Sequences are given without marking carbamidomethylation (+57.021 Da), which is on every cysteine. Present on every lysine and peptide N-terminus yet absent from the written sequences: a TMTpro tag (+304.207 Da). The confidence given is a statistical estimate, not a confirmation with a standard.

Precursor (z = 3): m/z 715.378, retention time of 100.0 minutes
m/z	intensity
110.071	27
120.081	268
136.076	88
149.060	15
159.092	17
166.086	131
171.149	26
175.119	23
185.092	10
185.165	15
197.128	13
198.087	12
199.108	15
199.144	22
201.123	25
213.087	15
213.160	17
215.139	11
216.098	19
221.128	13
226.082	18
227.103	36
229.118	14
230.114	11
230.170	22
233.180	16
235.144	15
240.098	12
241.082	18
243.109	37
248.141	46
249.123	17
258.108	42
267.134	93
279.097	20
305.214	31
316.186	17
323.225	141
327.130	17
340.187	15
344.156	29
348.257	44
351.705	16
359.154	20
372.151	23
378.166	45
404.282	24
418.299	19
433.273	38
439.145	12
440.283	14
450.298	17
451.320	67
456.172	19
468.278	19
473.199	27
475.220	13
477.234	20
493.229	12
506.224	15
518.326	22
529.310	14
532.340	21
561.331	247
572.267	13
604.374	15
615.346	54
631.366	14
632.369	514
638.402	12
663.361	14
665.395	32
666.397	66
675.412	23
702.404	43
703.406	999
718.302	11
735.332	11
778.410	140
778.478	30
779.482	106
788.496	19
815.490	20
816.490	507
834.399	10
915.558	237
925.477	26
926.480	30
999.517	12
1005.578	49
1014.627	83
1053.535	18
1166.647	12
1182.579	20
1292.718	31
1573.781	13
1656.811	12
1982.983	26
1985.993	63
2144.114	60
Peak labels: 166.086 is y1, 267.134 is y2, 433.273 is b2, 561.331 is b3, 632.369 is b4, 703.406 is b5, 816.490 is b6, 915.558 is b7, 1014.627 is b8, 1292.718 is b10, 249.123 is y2-H2O, 378.166 is y3-H2O, 506.224 is y4-H2O, 834.399 is y7-H2O, 615.346 is b4-NH3, 604.374 is a4, 675.412 is a5, 788.496 is a6, 2144.114 is precursor, 171.149 is internal-VV-CO, 185.165 is internal-IV-CO, 197.128 is internal-IT-H2O, 198.087 is internal-TN-H2O, 199.144 is internal-VV, 201.123 is internal-DI-CO, 213.160 is internal-IV, 215.139 is internal-IT, 216.098 is internal-TN, 229.118 is internal-DI, 230.114 is internal-QE-CO, 240.098 is internal-QE-H2O, 243.109 is internal-NQ, 258.108 is internal-QE, 279.097 is internal-YD, 344.156 is internal-TNQ, 359.154 is internal-QET, 372.151 is internal-NQE, 473.199 is internal-TNQE, 477.234 is internal-VVYD, 493.229 is internal-YDIT, 120.081 is imm(F), 136.076 is imm(Y), 305.214 is cleaved tag
Peptide: GAQAAIVVYDITNQETF (firm)
Molecular formula: C90[13C]7H151N21[15N]2O31
Theoretical neutral mass: 2143.1122 Da
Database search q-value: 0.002
Observed mass: 2143.112 Da

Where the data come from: Organism of origin: Rattus norvegicus. Sample details: material: hippocampus; time: aged (70 weeks old at start); tmt mix: ethanol gavage and water gavage rats; fraction: 21. Peptides were generated by digestion with trypsin. The data come from Q Exactive HF.